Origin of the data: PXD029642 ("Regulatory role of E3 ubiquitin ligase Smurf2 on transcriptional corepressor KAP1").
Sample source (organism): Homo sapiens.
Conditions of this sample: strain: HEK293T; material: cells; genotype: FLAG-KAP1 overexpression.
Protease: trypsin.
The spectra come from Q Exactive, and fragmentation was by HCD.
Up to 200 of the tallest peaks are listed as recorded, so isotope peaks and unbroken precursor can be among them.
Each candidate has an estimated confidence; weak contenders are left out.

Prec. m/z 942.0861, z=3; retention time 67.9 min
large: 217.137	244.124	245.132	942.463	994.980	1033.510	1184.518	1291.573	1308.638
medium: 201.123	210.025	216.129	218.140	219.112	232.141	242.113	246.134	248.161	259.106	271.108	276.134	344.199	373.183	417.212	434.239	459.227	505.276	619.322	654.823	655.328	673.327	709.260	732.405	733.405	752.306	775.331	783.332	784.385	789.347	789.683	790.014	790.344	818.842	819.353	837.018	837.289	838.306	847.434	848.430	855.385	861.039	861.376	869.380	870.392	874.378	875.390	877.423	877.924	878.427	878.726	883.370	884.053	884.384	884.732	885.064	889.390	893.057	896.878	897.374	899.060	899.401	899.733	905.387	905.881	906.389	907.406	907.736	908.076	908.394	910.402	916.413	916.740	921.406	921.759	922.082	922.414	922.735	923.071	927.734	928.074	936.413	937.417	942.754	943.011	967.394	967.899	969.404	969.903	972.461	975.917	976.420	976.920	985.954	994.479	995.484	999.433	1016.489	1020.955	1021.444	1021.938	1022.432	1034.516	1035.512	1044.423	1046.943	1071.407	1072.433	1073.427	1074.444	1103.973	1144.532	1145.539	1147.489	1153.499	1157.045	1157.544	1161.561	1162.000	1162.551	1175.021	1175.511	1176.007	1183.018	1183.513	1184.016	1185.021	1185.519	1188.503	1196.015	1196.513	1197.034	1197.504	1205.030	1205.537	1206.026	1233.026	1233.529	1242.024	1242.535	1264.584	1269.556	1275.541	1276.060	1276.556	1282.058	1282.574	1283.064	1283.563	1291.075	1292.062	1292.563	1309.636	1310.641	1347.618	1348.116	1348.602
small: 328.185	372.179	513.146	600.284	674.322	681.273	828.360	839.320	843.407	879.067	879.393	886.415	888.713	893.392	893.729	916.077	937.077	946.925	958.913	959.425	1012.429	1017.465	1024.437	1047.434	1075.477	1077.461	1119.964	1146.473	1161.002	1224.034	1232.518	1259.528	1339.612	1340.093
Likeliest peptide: MIVDPVEPHGEMKFQWDLNAWTK, carrying an iron(III) ion in place of three protons (+52.911 Da) at an undetermined site
Posterior probability: 0.90
Competing matches: n/a
From protein: Transcription intermediary factor 1-beta (TRIM28, Q13263); Position in protein: 378-400; Organism: Homo sapiens
Peak labels: a2+ (217.137) | a2+ isotope (218.140) | b2+ (245.132) | b2+ isotope (246.134) | y2+ (248.161) | b3+ (344.199) | y3-NH3+ (417.212) | y3+ (434.239) | y4+ (505.276) | y5+ (619.322) | y10++ (654.823) | y10++ isotope (655.328) | y6+ (732.405) | y6+ isotope (733.405) | y12++ (784.385) | b7+ (837.289) | y7+ (847.434) | y7+ isotope (848.430) | y14++ (877.423) | y14++ isotope (877.924) | y14++ 2nd isotope (878.427) | prec-NH3+++ (936.413) | y16-NH3++ (985.954) | y16++ (994.479) | y16++ isotope (994.980) | y16++ 2nd isotope (995.484) | y8-NH3+ (1016.489) | y8+ (1033.510) | y8+ isotope (1034.516) | y8+ 2nd isotope (1035.512) | b17++ (1046.943) | b9+ (1071.407) | y9-NH3+ (1144.532) | y9-NH3+ isotope (1145.539) | y19++ (1157.045) | y19++ isotope (1157.544) | y9+ (1161.561) | b20++ (1196.015) | b20++ isotope (1196.513) | y20-NH3++ (1232.518) | y20-NH3++ isotope (1233.026) | y20-NH3++ 2nd isotope (1233.529) | y21-NH3++ (1282.058) | y10+ (1308.638) | y10+ isotope (1309.636) | y10+ 2nd isotope (1310.641)